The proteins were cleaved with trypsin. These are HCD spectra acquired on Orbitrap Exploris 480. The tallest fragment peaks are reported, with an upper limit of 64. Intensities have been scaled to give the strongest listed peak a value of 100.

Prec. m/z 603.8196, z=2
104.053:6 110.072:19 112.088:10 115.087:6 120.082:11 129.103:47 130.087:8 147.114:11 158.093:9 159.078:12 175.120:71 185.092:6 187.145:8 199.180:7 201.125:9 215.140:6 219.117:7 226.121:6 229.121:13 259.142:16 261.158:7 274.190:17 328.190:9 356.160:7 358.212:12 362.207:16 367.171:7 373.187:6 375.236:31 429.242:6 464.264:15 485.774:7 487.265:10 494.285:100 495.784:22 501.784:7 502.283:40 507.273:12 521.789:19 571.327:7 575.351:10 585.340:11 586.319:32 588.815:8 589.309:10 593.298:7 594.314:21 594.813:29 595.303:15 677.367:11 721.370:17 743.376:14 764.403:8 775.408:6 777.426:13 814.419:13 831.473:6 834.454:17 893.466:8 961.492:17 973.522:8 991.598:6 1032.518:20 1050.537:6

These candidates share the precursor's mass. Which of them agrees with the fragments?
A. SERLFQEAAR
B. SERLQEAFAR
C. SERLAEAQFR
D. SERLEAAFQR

B, which is SERLQEAFAR. The matched b and y ions number 7 for A, 11 for B, 6 for C and 6 for D.

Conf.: almost certain, 99%
Matched peaks: 175.120 [y1]; 464.264 [y4]; 593.298 [y5]; 721.370 [y6]; 834.454 [y7]; 495.784 [y8 2+]; 373.187 [b3]; 743.376 [b6]; 814.419 [b7]; 961.492 [b8]; 1032.518 [b9]; 158.093 [y1-NH3]; 973.522 [y8-NH3]; 487.265 [y8-NH3 2+]; 356.160 [b3-NH3]; 594.813 [p-H2O 2+]; 595.303 [p-NH3 2+]; 112.088 [immonium R-NH3]; 120.082 [immonium F]